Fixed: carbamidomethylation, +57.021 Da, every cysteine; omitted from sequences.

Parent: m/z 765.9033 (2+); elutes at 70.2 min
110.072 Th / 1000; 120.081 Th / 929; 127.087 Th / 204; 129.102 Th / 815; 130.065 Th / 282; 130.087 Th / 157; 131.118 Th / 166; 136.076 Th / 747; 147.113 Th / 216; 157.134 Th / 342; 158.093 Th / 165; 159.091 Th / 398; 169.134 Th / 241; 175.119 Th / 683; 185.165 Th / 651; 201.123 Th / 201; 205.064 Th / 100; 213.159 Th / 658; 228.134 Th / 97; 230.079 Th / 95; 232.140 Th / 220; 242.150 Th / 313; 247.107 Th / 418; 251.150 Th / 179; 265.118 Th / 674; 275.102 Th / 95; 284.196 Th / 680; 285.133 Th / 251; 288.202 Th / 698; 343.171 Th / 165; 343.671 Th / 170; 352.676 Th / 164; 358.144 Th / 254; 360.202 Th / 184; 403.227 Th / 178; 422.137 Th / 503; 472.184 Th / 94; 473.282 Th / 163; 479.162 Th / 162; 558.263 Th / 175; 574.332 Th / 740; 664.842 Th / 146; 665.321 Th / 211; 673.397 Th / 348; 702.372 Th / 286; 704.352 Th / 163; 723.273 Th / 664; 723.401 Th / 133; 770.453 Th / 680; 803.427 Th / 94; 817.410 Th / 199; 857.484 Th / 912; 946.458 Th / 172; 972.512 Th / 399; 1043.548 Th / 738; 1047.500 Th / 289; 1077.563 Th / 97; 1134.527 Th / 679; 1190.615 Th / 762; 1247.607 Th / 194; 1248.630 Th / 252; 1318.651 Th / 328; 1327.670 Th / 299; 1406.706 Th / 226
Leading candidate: IVALSTEDIADDIR (0.99)
Elemental formula: C65H111N17O25
Theoretical neutral mass: 1529.7937 Da
Error: -1.1 ppm
Intensity explained: 26%
Backbone bonds with an ion: 10 of 13
Observed mass: 1529.792 Da
Fragment annotation: {"y(1)-NH3": 158.09, "y(1)": 175.12, "a(2)": 185.17, "b(2)": 213.16, "b(3)": 284.20, "y(2)": 288.20, "y(3)": 403.23, "y(6)": 702.37, "y(7)": 817.41, "y(8)": 946.46, "y(9)": 1047.50, "y(10)": 1134.53, "y(11)": 1247.61, "y(12)": 1318.65}
Probable co-eluting peptide: EYM(ox)GGWNLHFADSPVTINAR [z=3] - y(4) 473.28, y(5) 574.33, y(6) 673.40, y(7) 770.45, y(8) 857.48, y(9) 972.51, y(10) 1043.55, y(11) 1190.62, y(12) 1327.67

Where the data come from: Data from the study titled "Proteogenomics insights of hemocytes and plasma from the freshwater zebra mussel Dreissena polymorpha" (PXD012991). The sample originates from Dreissena polymorpha. Digested with trypsin. Instrument for these spectra: Q Exactive.